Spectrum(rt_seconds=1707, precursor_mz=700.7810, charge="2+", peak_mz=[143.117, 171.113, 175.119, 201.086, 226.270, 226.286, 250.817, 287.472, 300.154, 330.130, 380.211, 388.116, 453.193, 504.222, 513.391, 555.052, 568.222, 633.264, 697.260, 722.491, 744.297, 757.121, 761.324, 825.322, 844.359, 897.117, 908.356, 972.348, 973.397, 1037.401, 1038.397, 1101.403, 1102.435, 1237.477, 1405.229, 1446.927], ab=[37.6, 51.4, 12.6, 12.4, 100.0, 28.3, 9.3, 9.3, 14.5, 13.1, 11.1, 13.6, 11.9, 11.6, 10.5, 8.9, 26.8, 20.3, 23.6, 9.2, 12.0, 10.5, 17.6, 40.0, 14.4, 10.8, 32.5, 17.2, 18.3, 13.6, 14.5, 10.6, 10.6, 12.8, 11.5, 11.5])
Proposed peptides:
1. VAEEM(ox)QEDMM(ox)R (0.50)
2. VAEEM(ox)QEDM(ox)MR (0.45)
Neutral mass: 1399.547 Da
Fragment matches, assuming the first: [(175.119, "y1 +R"), (453.193, "y3 +MM(ox)"), (568.222, "y4 +D"), (697.260, "y5 +E"), (825.322, "y6 +Q"), (972.348, "y7 +M(ox)"), (1101.403, "y8 +E"), (171.113, "b2 +VA"), (300.154, "b3 +E"), (504.222, "y4-CH4SO"), (633.264, "y5-CH4SO"), (761.324, "y6-CH4SO"), (908.356, "y7-CH4SO"), (1037.401, "y8-CH4SO"), (1237.477, "y10-CH4SO"), (143.117, "a2"), (330.130, "AEE internal"), (1038.397, "y8-CH4SO isotope")]

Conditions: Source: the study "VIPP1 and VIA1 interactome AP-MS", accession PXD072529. The study's record names Synechocystis sp. PCC 6803 and Chlamydomonas reinhardtii. The sample: extract: co-immunoprecipitation eluate, in-gel trypsin digest. Digested with trypsin. Dissociation method: HCD.